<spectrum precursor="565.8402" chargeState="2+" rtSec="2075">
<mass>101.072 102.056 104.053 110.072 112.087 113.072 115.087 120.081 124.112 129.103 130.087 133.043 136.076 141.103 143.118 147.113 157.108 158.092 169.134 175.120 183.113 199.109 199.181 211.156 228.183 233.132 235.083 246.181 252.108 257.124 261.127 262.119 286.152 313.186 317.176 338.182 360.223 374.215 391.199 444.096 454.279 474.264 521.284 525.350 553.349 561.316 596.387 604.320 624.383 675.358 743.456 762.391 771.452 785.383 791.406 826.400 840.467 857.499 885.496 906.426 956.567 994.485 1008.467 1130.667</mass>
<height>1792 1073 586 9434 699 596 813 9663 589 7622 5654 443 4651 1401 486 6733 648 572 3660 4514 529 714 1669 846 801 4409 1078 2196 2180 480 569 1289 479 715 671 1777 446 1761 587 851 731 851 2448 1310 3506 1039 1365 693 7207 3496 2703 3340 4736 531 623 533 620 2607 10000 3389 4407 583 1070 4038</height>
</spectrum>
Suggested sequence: RVPTVAFNVK
Assignment confidence: 99%
Formula: C52H87N15O13; Intensity explained: 52%; Cleavages seen: 6 of 9; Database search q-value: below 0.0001; Neutral mass: 1129.666 Da
Ion assignments: 112.087 imm R-NH3; 120.081 imm F; 129.103 y1-H2O+; 130.087 y1-NH3+; 147.113 y1+; 228.183 a2+; 246.181 y2+; 360.223 y3+; 454.279 b4+; 525.350 a5+; 553.349 b5+; 596.387 a6+; 624.383 b6+; 743.456 a7+; 771.452 b7+; 857.499 a8+; 885.496 b8+; 956.567 y9-H2O+; 1130.667 precursor+

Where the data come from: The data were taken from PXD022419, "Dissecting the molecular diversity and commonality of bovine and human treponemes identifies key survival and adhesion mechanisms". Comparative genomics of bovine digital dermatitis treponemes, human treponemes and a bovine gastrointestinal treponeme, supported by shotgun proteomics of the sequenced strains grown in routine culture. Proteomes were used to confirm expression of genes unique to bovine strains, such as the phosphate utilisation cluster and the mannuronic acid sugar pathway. The sample: material: cell pellet. Protein cleavage by trypsin. Spectrometer: Q Exactive.